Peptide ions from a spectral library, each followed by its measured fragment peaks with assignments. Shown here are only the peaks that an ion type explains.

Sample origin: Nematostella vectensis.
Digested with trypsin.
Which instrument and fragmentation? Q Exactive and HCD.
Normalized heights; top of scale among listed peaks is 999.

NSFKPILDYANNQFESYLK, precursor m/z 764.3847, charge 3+
174.088 191 a2
202.082 232 b2
260.197 410 y2
331.140 145 b3-H2O
349.150 375 b3
423.262 388 y3
510.297 395 y4
639.337 467 y5
687.378 192 b6
758.371 609 p-H2O^3+
786.403 696 y6
898.468 178 b8-NH3
914.458 206 y7
915.492 999 b8
1028.503 268 y8
1125.521 290 y9-NH3
1142.547 404 y9
Reliability: 99%

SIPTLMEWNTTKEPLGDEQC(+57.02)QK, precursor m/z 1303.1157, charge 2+
181.097 71 internal PT-H2O
199.108 74 internal PT
258.145 73 y2-NH3
289.096 29 internal QC(+57.02)
294.182 93 internal IPT-H2O
312.193 105 internal IPT
381.212 60 b4-H2O
435.202 160 y3
443.232 76 internal PTLM
494.295 116 b5-H2O
512.311 34 b5
545.249 31 y4-H2O
563.261 109 y4
625.339 86 b6-H2O
674.293 78 y5-H2O
692.301 304 y5
754.380 128 b7-H2O
758.356 86 y13-H2O^2+
772.394 34 b7
807.336 63 y6
864.350 237 y7
917.422 72 y15^2+
973.437 30 y16-NH3^2+
981.946 81 y16^2+
1047.472 68 y17^2+
1056.482 67 y9-H2O
1057.468 93 y9-NH3
1074.488 999 y9
1104.008 62 y18^2+
1173.541 30 b10
1185.526 169 y10-H2O
1194.051 133 y20-H2O^2+
1194.550 246 y20-NH3^2+
1203.063 931 y20^2+
1259.601 27 y21^2+
1294.611 277 p-NH3^2+
1314.604 60 y11-NH3
1331.629 255 y11
1414.641 27 y12-H2O
1432.667 171 y12
1513.745 74 b13-H2O
1514.730 66 b13-NH3
1531.747 296 b13
1533.723 166 y13
1630.766 60 y14-NH3
1647.764 251 y14
1741.871 30 b15
1816.836 30 y15-NH3
1833.847 198 y15
1913.926 96 b17
1962.870 102 y16
2042.995 29 b18
2093.922 116 y17
2171.042 30 b19
Reliability: 99%